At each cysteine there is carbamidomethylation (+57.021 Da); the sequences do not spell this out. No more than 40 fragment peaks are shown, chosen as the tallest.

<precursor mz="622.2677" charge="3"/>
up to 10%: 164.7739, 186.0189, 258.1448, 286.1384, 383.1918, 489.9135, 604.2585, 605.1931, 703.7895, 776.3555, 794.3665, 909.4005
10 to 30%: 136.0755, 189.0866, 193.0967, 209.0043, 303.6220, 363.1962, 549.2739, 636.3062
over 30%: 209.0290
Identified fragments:
Imm-Y: 136.0755
a(2): 193.0967
y(3): 363.1962
y(4): 549.2739
y(5): 636.3062
y(7): 794.3665
y(8): 909.4005
Best hit: GYFSHNSYDGTSWSTR
How sure: 90%
PTMs: none; Molecular formula: C82H109N23O28; Calculated mass: 1863.7812 Da; Precursor error: +0.0 ppm; Intensity explained: 32%; Cleavages seen: 5 of 15; Order not fixed by the main ion series: G1-Y8, G10-T11, S14-R16

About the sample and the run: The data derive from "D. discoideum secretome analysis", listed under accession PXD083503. The analysed material came from Dictyostelium discoideum. Experimental condition: material: culture supernatant (secretome); treatment: starvation; time: 6 h; medium: phosphate buffer-sorbitol with 100 µM CaCl2. The peptides result from digestion with trypsin. The peptides were measured on Q Exactive.